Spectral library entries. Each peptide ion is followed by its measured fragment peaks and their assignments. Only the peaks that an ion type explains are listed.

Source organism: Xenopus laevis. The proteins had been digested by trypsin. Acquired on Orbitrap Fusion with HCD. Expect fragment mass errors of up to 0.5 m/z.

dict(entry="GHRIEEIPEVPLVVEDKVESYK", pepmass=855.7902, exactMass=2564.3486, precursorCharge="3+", peak_list=[(129.06, 51, "y(1)-18"), (147.12, 10, "y(1)"), (199.15, 14, "y(3)^2"), (310.15, 26, "y(2)"), (397.15, 14, "y(3)"), (418.29, 21, "b(7)^2"), (466.58, 18, "b(8)^2"), (531.42, 44, "b(9)^2"), (580.91, 32, "b(10)^2"), (598.36, 18, "y(10)^2"), (625.16, 12, "y(5)"), (629.23, 34, "b(11)^2"), (686.10, 10, "b(12)^2"), (694.46, 10, "y(12)-18^2"), (703.44, 100, "y(12)^2"), (722.14, 20, "b(6)"), (753.37, 20, "y(6)"), (835.32, 67, "b(7)"), (836.29, 36, "b(7) M+1"), (997.48, 25, "y(8)"), (998.36, 17, "y(8) M+1"), (1061.41, 74, "b(9)"), (1062.39, 57, "b(9) M+1"), (1096.40, 47, "y(9)"), (1132.45, 22, "a(10)"), (1160.41, 78, "b(10)"), (1161.47, 62, "b(10) M+1"), (1195.46, 26, "y(10)"), (1308.63, 15, "y(11)"), (1309.73, 10, "y(11) M+1"), (1405.58, 52, "y(12)")])
Estimated confidence: almost certain, 99%

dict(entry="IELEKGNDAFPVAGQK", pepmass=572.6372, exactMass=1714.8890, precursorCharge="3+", peak_list=[(129.03, 81, "y(1)-18"), (147.09, 29, "y(1)"), (215.15, 52, "a(2)"), (243.11, 36, "b(2)"), (275.18, 11, "y(2)"), (300.24, 38, "y(6)^2"), (332.10, 17, "y(3)"), (386.11, 9, "y(4)-17"), (403.13, 35, "y(4)"), (404.21, 10, "y(4) M+1"), (486.17, 15, "b(9)^2 or y(14)-18^3"), (502.24, 23, "y(5)"), (599.26, 100, "y(6)"), (600.21, 43, "y(6) M+1"), (616.26, 21, "y(12)^2"), (680.98, 10, "y(13)^2"), (728.27, 15, "y(14)-18^2 or y(7)-18"), (737.57, 19, "y(14)^2"), (746.24, 14, "y(7)"), (817.41, 9, "y(8)"), (932.37, 7, "y(9)"), (970.28, 17, "b(9)"), (971.32, 10, "b(9) M+1"), (1046.33, 5, "y(10)"), (1103.37, 15, "y(11)"), (1104.46, 7, "y(11) M+1")])
Estimated confidence: almost certain, 99%

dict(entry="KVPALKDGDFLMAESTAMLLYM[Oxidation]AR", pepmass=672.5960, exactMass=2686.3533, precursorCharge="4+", peak_list=[(136.14, 40, "imm(Y)"), (175.07, 36, "y(1)"), (197.14, 20, "y(3)^2"), (199.11, 28, "b(4)^2"), (228.12, 35, "b(2)"), (246.23, 23, "y(2) or b(5)-18^2"), (377.16, 20, "b(7)^2"), (393.23, 16, "y(3)"), (492.23, 47, "b(5)-17"), (493.27, 18, "b(5)-17 M+1"), (505.89, 26, "b(14)^3"), (556.15, 84, "y(4)"), (557.05, 41, "y(4) M+1"), (669.21, 100, "y(5)"), (693.95, 41, "b(13)^2"), (758.49, 34, "b(14)^2"), (879.08, 46, "b(17)-18^2"), (888.00, 39, "b(17)^2"), (913.40, 43, "y(7)"), (914.40, 20, "y(7) M+1"), (953.49, 23, "b(18)^2"), (1066.51, 17, "b(20)^2"), (1172.48, 9, "y(10)")])
Estimated confidence: highly likely, 85%
Other possibilities: KVPALKDGDFLMAESTAM[Oxidation]LLYMAR [less likely, 10%]

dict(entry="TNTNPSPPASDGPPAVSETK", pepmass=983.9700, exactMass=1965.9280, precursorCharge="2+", peak_list=[(248.09, 16, "y(2)"), (413.11, 28, "b(4)-18"), (676.88, 69, "y(14)^2"), (769.13, 39, "y(16)^2"), (885.39, 41, "y(9)"), (886.26, 28, "y(9) M+1"), (1000.28, 19, "y(10)"), (1255.60, 27, "y(13)"), (1352.58, 100, "y(14)"), (1353.48, 41, "y(14) M+1"), (1439.59, 15, "y(15)"), (1536.68, 20, "y(16)"), (1537.63, 19, "y(16) M+1")])
Estimated confidence: almost certain, 99%

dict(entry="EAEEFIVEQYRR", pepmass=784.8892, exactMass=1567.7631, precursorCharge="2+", peak_list=[(136.11, 6, "imm(Y)"), (175.04, 16, "y(1)"), (201.22, 9, "b(2)"), (312.15, 5, "b(3)-18"), (330.10, 6, "b(3)"), (441.01, 9, "b(4)-18"), (459.04, 5, "b(4)"), (477.16, 6, "y(3)-17"), (555.81, 21, "y(8)^2"), (606.23, 11, "b(5)"), (611.33, 9, "y(9)-18^2"), (620.45, 19, "y(9)^2"), (622.26, 14, "y(4)"), (685.15, 11, "y(10)^2"), (720.41, 20, "y(11)^2"), (776.01, 100, "parent-18^2"), (833.34, 17, "y(6)-17"), (834.34, 9, "y(6)-17 M+1"), (946.34, 10, "y(7)-17"), (1222.52, 3, "y(9)-17"), (1394.50, 4, "b(11)")])
Estimated confidence: almost certain, 99%